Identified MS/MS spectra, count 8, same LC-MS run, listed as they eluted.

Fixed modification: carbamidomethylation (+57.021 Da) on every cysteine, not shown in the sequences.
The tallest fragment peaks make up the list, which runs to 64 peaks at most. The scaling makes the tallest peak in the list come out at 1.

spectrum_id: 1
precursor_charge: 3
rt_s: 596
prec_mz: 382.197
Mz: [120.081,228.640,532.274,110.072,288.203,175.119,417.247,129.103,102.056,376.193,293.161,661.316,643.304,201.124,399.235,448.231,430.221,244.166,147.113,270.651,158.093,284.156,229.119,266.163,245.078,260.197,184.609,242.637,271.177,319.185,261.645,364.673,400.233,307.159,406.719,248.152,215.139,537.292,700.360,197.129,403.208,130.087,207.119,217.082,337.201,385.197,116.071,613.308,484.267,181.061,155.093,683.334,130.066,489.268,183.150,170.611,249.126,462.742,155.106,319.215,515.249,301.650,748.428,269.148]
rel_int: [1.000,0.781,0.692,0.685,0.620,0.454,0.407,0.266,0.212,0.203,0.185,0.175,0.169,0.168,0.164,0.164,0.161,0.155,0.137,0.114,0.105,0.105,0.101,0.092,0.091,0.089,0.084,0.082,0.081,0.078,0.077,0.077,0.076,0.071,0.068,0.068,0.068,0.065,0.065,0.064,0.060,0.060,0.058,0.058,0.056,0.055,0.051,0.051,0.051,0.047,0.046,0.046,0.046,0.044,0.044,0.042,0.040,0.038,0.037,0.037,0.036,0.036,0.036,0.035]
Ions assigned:
175.119: y1
288.203: y2
417.247: y3
532.274: y4
661.316: y5
266.163: b2
337.201: b3
484.267: b4
242.637: b4 2+
613.308: b5
307.159: b5 2+
364.673: b6 2+
158.093: y1-NH3
271.177: y2-NH3
399.235: y3-H2O
515.249: y4-NH3
643.304: y5-H2O
248.152: b2-H2O
319.185: b3-H2O
376.193: parent-H2O 3+
217.082: int. ED-CO
245.078: int. ED
102.056: E immonium
110.072: H immonium
120.081: F immonium
Possible identities:
1. HKAFEDELR (secure, 99%)
Backbone bonds with an ion: 7 of 8
Observed mass: 1143.569 Da

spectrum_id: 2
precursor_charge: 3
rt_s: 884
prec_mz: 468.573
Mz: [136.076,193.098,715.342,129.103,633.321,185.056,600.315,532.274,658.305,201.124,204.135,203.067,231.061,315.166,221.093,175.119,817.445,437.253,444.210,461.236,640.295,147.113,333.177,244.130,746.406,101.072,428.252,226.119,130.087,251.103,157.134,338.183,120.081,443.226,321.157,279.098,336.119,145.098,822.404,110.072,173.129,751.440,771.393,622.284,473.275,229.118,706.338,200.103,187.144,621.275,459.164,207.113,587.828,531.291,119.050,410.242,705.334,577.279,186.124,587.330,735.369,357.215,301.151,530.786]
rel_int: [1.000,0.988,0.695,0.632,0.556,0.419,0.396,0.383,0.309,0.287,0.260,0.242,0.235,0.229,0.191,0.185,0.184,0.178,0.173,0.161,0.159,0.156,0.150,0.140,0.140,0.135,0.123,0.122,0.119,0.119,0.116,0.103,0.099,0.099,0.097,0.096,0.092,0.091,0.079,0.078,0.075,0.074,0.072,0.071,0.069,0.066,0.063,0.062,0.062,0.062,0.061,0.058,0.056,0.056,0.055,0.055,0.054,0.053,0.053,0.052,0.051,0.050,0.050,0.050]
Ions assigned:
147.113: y1
204.135: y2
333.177: y3
461.236: y4
532.274: y5
633.321: y6
746.406: y7
817.445: y8
473.275: y9 2+
530.786: y10 2+
587.330: y11 2+
231.061: b2
658.305: b6
771.393: b7
129.103: y1-H2O
130.087: y1-NH3
186.124: y2-H2O
315.166: y3-H2O
443.226: y4-H2O
444.210: y4-NH3
640.295: b6-H2O
203.067: a2
301.151: int. TAQ
357.215: int. LDK
428.252: int. LDKA
101.072: Q immonium
531.291: y10 2+ M+1
587.828: y11 2+ M+1
Possible identities:
1. DDLDKAITAQEGK (secure, 99%)
Backbone bonds with an ion: 11 of 12
Observed mass: 1402.697 Da

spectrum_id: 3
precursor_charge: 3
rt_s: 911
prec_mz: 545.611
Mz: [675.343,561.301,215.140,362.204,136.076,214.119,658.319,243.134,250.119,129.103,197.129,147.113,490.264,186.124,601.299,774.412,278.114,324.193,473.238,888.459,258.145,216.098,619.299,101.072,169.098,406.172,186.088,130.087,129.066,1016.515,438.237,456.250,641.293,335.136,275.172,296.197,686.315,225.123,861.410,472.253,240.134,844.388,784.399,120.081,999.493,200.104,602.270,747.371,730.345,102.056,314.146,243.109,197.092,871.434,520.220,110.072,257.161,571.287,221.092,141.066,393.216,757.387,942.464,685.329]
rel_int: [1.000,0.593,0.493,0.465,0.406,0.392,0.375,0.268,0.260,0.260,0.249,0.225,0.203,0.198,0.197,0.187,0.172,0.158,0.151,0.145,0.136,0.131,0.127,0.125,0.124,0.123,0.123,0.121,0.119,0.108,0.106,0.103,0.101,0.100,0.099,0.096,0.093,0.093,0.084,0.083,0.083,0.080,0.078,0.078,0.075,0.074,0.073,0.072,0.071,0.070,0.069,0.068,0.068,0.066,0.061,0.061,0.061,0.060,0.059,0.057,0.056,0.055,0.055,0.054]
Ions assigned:
147.113: y1
275.172: y2
362.204: y3
490.264: y4
561.301: y5
675.343: y6
774.412: y7
888.459: y8
1016.515: y10
243.134: b2
456.250: b4
747.371: b7
861.410: b8
129.103: y1-H2O
130.087: y1-NH3
257.161: y2-H2O
258.145: y2-NH3
472.253: y4-H2O
473.238: y4-NH3
757.387: y7-NH3
871.434: y8-NH3
999.493: y10-NH3
225.123: b2-H2O
324.193: b3-H2O
438.237: b4-H2O
601.299: b5-H2O
658.319: b6-H2O
730.345: b7-NH3
844.388: b8-NH3
942.464: b9-H2O
102.056: a1
215.140: a2
129.066: int. GA
186.088: int. AN
186.124: int. VN-CO
200.104: int. AQ
214.119: int. VN
216.098: int. QS
221.092: int. YG
243.109: int. GAN
250.119: int. NY-CO
278.114: int. NY
314.146: int. NAQ
335.136: int. NYG
406.172: int. NYGA
101.072: Q immonium
136.076: Y immonium
Possible identities:
1. ELVNYGANVNAQSQK (secure, 99%)
Backbone bonds with an ion: 11 of 14
Observed mass: 1633.811 Da

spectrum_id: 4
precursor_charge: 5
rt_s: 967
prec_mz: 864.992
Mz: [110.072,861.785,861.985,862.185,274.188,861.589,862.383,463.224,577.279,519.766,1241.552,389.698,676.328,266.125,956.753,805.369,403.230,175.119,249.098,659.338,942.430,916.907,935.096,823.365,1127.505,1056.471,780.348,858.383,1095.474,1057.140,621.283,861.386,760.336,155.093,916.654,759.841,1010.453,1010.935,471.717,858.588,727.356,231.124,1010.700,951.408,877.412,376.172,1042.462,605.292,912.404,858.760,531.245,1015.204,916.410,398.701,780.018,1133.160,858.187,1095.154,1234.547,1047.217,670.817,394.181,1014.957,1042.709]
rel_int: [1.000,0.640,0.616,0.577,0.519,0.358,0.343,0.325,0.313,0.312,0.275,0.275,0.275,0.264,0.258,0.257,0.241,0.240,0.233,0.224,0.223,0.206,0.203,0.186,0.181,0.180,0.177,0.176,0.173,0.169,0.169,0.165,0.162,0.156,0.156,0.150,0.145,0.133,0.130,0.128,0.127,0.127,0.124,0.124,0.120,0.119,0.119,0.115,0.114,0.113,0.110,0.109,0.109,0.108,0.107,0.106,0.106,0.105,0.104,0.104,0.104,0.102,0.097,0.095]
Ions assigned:
175.119: y1
274.188: y2
403.230: y3
605.292: y5
676.328: y6
805.369: y7
942.430: y8
471.717: y8 2+
1056.471: y9
1127.505: y10
1241.552: y11
621.283: y11 2+
670.817: y12 2+
727.356: y13 2+
877.412: y16 2+
935.096: y25 3+
266.125: b2
394.181: b3
531.245: b4
659.338: b5
398.701: b6 2+
463.224: b7 2+
519.766: b8 2+
577.279: b9 2+
759.841: b12 2+
780.018: b19 3+
956.753: b24 3+
249.098: b2-NH3
376.172: b3-H2O
389.698: b6-H2O 2+
861.386: parent-H2O 5+
861.589: parent-NH3 5+
110.072: H immonium
760.336: b12 2+ M+1
780.348: b19 3+ M+1
861.785: parent-NH3 5+ M+1
861.985: parent-NH3 5+ M+2
862.185: parent-NH3 5+ M+3
Possible identities:
1. HQQHKHEIDSYDDRFQSADETGQDLVNANHEASDEVR (secure, 99%)
Backbone bonds with an ion: 23 of 36
Observed mass: 4319.924 Da

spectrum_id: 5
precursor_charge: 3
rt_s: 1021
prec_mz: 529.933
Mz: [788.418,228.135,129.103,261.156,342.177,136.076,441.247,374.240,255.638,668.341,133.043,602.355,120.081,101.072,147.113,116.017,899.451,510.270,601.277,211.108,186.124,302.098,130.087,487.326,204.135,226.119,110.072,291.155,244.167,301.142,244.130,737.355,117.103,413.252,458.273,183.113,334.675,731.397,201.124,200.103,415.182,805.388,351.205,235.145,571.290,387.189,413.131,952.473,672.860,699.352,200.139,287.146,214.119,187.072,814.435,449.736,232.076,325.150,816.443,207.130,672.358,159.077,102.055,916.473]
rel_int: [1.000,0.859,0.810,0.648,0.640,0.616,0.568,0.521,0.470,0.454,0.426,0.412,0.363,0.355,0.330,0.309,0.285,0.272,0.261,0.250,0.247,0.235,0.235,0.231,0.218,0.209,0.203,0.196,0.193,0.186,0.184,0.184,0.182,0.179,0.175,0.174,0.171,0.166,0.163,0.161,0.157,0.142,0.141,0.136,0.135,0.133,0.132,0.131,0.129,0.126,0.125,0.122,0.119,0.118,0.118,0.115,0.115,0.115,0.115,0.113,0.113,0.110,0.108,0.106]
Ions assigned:
147.113: y1
261.156: y2
374.240: y3
487.326: y4
244.167: y4 2+
602.355: y5
731.397: y6
788.418: y7
916.473: y8
228.135: b2
342.177: b3
441.247: b4
601.277: b5
129.103: y1-H2O
130.087: y1-NH3
244.130: y2-NH3
899.451: y8-NH3
449.736: y8-H2O 2+
211.108: b2-NH3
325.150: b3-NH3
200.139: a2
413.252: a4
159.077: int. GE-CO
186.124: int. NV-CO
187.072: int. GE
200.103: int. AQ
214.119: int. NV
232.076: int. CA
302.098: int. GED
415.182: int. GEDI
101.072: Q immonium
102.055: E immonium
133.043: C(cam) immonium
Possible identities:
1. VQNVCAQGEDILNK (secure, 99%)
Backbone bonds with an ion: 12 of 13
Observed mass: 1586.777 Da

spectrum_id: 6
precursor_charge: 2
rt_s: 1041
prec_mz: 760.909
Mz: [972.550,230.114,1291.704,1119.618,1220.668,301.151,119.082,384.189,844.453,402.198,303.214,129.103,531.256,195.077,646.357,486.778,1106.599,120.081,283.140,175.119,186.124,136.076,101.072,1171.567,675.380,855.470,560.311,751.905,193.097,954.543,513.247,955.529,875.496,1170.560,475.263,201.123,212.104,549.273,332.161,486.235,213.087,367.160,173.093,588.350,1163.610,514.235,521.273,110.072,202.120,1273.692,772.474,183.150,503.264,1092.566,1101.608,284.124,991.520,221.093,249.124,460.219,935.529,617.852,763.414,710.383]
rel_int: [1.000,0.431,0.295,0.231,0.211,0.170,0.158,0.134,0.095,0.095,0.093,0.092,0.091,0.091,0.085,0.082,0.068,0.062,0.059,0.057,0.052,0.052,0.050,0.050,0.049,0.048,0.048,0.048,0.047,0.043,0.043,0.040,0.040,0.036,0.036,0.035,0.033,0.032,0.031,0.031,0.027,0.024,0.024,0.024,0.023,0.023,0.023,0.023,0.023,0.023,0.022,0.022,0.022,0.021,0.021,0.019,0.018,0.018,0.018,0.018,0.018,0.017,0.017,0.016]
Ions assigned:
303.214: y2
475.263: y4
588.350: y5
675.380: y6
875.496: y8
972.550: y9
486.778: y9 2+
1119.618: y10
560.311: y10 2+
1220.668: y11
1291.704: y12
646.357: y12 2+
710.383: y13 2+
230.114: b2
301.151: b3
402.198: b4
549.273: b5
129.103: y1-H2O
954.543: y9-H2O
955.529: y9-NH3
1101.608: y10-H2O
1273.692: y12-H2O
212.104: b2-H2O
213.087: b2-NH3
283.140: b3-H2O
284.124: b3-NH3
384.189: b4-H2O
531.256: b5-H2O
202.120: a2
521.273: a5
751.905: parent-H2O 2+
173.093: int. AT
201.123: int. IS
249.124: int. TF
101.072: Q immonium
120.081: F immonium
Possible identities:
1. TQATFPISSLGDRK (secure, 99%)
Backbone bonds with an ion: 10 of 13
Observed mass: 1519.803 Da

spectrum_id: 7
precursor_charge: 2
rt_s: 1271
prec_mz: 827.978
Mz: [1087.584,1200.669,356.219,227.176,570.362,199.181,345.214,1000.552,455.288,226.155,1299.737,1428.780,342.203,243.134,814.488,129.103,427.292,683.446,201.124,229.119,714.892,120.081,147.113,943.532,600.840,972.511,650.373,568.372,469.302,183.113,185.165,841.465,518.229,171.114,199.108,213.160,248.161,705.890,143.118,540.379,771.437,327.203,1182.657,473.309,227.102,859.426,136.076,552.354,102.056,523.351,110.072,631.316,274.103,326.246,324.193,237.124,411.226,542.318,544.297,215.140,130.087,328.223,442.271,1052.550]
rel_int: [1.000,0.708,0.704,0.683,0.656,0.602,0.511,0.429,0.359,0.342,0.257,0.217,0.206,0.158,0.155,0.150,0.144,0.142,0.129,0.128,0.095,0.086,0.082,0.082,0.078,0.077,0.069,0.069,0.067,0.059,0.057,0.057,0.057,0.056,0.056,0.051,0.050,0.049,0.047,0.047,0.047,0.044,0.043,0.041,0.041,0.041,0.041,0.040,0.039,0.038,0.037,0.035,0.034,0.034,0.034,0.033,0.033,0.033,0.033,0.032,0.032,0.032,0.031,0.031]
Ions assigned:
147.113: y1
248.161: y2
345.214: y3
473.309: y4
570.362: y5
683.446: y6
814.488: y7
943.532: y8
1000.552: y9
1087.584: y10
544.297: y10 2+
1200.669: y11
600.840: y11 2+
1299.737: y12
650.373: y12 2+
1428.780: y13
714.892: y13 2+
771.437: y14 2+
227.176: b2
356.219: b3
455.288: b4
568.372: b5
841.465: b8
972.511: b9
1182.657: b11
129.103: y1-H2O
130.087: y1-NH3
327.203: y3-H2O
552.354: y5-H2O
705.890: y13-H2O 2+
199.181: a2
328.223: a3
427.292: a4
540.379: a5
171.114: int. PT-CO
183.113: int. LS-H2O
185.165: int. VL-CO
199.108: int. PT
201.124: int. LS
213.160: int. VL
215.140: int. LE-CO
226.155: int. PK
229.119: int. EV
243.134: int. LE
274.103: int. SGE
324.193: int. LEV-H2O
342.203: int. LEV
102.056: E immonium
Possible identities:
1. LLEVLSGEMLPKPTK (secure, 99%)
Backbone bonds with an ion: 14 of 14
Observed mass: 1653.941 Da

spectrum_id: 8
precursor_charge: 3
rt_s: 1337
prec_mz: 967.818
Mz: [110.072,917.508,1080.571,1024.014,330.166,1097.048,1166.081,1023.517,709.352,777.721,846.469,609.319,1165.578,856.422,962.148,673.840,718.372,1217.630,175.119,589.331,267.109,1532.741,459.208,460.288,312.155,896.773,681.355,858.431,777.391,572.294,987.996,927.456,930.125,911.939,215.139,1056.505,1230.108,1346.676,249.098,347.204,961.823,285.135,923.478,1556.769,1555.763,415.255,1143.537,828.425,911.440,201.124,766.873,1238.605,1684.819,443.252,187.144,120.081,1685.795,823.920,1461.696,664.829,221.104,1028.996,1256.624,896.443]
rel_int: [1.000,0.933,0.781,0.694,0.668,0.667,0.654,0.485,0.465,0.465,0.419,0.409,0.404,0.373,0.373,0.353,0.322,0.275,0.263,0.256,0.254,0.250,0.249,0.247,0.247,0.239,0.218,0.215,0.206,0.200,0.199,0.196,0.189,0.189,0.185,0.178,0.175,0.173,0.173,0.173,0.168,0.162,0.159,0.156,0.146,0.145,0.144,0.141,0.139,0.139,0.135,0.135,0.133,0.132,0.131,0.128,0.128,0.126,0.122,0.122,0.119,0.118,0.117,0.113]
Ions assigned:
175.119: y1
347.204: y3
460.288: y4
589.331: y5
718.372: y6
846.469: y7
917.508: y8
1080.571: y9
1217.630: y10
609.319: y10 2+
1346.676: y11
673.840: y11 2+
1461.696: y12
1532.741: y13
766.873: y13 2+
923.478: y16 2+
987.996: y17 2+
1023.517: y18 2+
1097.048: y19 2+
1165.578: y20 2+
1230.108: y21 2+
896.443: y23 3+
930.125: y24 3+
215.139: b2
330.166: b3
443.252: b4
572.294: b5
709.352: b6
856.422: b7
927.456: b8
1056.505: b9
1143.537: b10
1256.624: b11
1555.763: b14
1684.819: b15
911.440: b16 2+
664.829: y11-H2O 2+
312.155: b3-H2O
1238.605: b11-H2O
187.144: a2
415.255: a4
681.355: a6
828.425: a7
961.823: parent-H2O 3+
962.148: parent-NH3 3+
201.124: int. SL
249.098: int. EH-H2O
267.109: int. EH
285.135: int. HF
459.208: int. TDLE
110.072: H immonium
120.081: F immonium
896.773: y23 3+ M+1
911.939: b16 2+ M+1
1024.014: y18 2+ M+1
1166.081: y20 2+ M+1
1556.769: b14 M+1
Possible identities:
1. ITDLEHFAESLIADEHYAKEEIATR (secure, 99%)
Backbone bonds with an ion: 23 of 24
Observed mass: 2900.432 Da

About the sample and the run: The peptides come from proteins digested with trypsin. Instrument: Q Exactive Plus.